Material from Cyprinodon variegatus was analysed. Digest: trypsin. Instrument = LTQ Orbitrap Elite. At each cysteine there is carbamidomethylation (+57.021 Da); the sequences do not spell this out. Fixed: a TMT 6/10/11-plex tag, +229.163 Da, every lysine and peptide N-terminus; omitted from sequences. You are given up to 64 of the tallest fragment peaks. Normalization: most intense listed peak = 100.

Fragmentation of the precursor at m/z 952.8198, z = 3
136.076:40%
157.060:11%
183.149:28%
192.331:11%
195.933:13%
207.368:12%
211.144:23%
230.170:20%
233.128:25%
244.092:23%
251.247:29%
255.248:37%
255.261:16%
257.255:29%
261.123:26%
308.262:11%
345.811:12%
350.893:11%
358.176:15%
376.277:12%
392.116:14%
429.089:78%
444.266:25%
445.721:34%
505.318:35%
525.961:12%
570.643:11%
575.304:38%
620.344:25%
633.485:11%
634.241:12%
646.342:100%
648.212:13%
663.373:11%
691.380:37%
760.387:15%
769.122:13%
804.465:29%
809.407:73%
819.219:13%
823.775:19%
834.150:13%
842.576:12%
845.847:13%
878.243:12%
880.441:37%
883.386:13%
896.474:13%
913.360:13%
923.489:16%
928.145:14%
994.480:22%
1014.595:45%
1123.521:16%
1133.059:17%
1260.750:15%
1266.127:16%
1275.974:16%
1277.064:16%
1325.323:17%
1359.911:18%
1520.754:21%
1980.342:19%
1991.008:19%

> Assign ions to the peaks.
376.277 is y1 +K | 505.318 is y2 +E | 620.344 is y3 +D | 691.380 is y4 +A | 804.465 is y5 +I | 1014.595 is y7 +PI | 444.266 is b2 +DV | 575.304 is b3 +M | 646.342 is b4 +A | 809.407 is b5 +Y | 880.441 is b6 +A | 994.480 is b7 +N | 1123.521 is b8 +E | 1133.059 is y19-NH3++ | 358.176 is PYP internal | 136.076 is imm Y | 230.170 is tag ion

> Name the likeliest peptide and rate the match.
DVMAYANEGDSSLPYPIIADEK, 99%

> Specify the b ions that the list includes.
b2, b3, b4, b5, b6, b7 and b8.

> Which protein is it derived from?
Peroxiredoxin-6 (A0A3Q2E494), residues 84 to 105.